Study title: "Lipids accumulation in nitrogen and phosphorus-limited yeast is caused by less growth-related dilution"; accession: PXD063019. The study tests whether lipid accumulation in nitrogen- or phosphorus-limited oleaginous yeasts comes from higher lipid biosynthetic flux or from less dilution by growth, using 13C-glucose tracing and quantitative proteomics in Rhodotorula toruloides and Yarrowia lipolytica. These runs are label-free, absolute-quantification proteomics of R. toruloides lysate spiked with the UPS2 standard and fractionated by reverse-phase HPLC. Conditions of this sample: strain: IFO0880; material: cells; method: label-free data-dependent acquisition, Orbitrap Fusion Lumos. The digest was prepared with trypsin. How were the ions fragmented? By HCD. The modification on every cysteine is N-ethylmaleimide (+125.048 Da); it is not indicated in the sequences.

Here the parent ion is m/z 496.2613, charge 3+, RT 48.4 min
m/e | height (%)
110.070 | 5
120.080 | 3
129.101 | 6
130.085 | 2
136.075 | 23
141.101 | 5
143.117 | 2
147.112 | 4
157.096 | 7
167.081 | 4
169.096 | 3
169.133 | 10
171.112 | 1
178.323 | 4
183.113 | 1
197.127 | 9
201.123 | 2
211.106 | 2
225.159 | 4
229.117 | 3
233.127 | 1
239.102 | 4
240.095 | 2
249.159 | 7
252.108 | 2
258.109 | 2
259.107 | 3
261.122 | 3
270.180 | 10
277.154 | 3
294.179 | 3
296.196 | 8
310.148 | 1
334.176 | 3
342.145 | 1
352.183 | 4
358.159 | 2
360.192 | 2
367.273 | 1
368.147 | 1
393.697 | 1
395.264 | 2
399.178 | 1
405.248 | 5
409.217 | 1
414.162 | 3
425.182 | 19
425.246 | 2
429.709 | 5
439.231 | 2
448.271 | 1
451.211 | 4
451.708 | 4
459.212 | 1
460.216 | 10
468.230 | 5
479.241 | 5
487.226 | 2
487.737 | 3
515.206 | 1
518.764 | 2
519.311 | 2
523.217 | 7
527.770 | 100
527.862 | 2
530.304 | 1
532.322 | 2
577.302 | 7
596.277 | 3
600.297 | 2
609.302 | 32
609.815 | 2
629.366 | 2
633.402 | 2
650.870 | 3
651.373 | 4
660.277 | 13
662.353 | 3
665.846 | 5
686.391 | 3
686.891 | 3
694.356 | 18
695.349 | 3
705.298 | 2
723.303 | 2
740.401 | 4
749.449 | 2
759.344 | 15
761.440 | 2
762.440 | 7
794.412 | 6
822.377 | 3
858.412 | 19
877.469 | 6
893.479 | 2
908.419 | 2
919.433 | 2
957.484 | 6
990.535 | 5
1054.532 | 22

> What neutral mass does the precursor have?
1485.762 Da, which is the difference m/z − 1.00728 multiplied by 3.

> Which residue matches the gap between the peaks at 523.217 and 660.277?
The gap equals 137.060 and corresponds to histidine (H), which has a residue mass of 137.059.

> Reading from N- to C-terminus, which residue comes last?
It is lysine (K).

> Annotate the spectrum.
y1 +K = 147.11; y5 = 523.22; y6 +H = 660.28; y7 +V = 759.34; y8 +V = 858.41; y8++ = 429.71; y9 +V = 957.48; y9++ = 479.24; y10 +P = 1054.53; y10++ = 527.77; y11++ +Y = 609.30; y12++ +L = 665.85; y13++ +G = 694.36; b2 +VG = 157.10; b3 +L = 270.18; b6 +YPV = 629.37; y1-NH3 = 130.09; y6-CH4SO = 596.28; y7-CH4SO = 695.35; y8-CH4SO = 794.41; y9-CH4SO = 893.48; y10-CH4SO = 990.54; y10-H2O++ = 518.76; y11-CH4SO++ = 577.30; y11-H2O++ = 600.30; y13-CH4SO++ = 662.35; a2 = 129.10; internal GL-CO = 143.12; internal PV-CO = 169.13; internal GL = 171.11; internal PV = 197.13; internal YP-CO = 233.13; internal LY-CO = 249.16; internal YP = 261.12; internal LY = 277.15; internal PVV = 296.20; internal GLY = 334.18; internal YPV = 360.19; internal PVVV = 395.26; internal PVVVH = 532.32; imm H = 110.07; imm Y = 136.08

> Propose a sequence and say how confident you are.
VGLYPVVVHGM[Oxidation]GDK - 99%

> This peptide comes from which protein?
acetylglutamate kinase (RHTO0S_01e06678g, A0A061AKB4, Rhodotorula toruloides), residues 133 to 146 (other genes whose proteins hold it: 2).